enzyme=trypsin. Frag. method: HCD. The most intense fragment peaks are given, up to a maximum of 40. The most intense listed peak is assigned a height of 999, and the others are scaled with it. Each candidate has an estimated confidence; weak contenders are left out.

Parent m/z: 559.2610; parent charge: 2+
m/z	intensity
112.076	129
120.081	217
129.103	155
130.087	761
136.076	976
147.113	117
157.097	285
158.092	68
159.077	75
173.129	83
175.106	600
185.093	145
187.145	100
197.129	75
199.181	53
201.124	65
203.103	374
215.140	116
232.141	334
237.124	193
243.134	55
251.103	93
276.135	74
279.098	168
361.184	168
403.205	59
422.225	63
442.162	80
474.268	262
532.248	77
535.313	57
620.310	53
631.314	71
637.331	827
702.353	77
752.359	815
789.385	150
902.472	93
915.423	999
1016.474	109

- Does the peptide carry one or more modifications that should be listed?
  The answer is no.

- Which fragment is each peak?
  232.141 (y2 +GR) | 361.184 (y3 +E) | 474.268 (y4 +L) | 637.331 (y5 +Y) | 752.359 (y6 +D) | 915.423 (y7 +Y) | 1016.474 (y8 +T) | 203.103 (b2 +TT) | 158.092 (y1-17) | 620.310 (y5-17) | 185.093 (b2-18) | 175.106 (a2) | 215.140 (internal LE-28) | 243.134 (internal LE) | 251.103 (internal YD-28) | 279.098 (internal YD) | 442.162 (internal YDY) | 136.076 (imm. Y)

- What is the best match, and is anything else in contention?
  TTYDYLEGR
Confidence: secure, 99%

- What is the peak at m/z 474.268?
  m/z 474.268 is assigned as y4, that is, the last 4 residues (LEGR), charge 1+.

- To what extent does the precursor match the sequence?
  Against the calculated m/z of 559.2617, the error is -1.2 ppm.

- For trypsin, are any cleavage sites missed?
  It has none.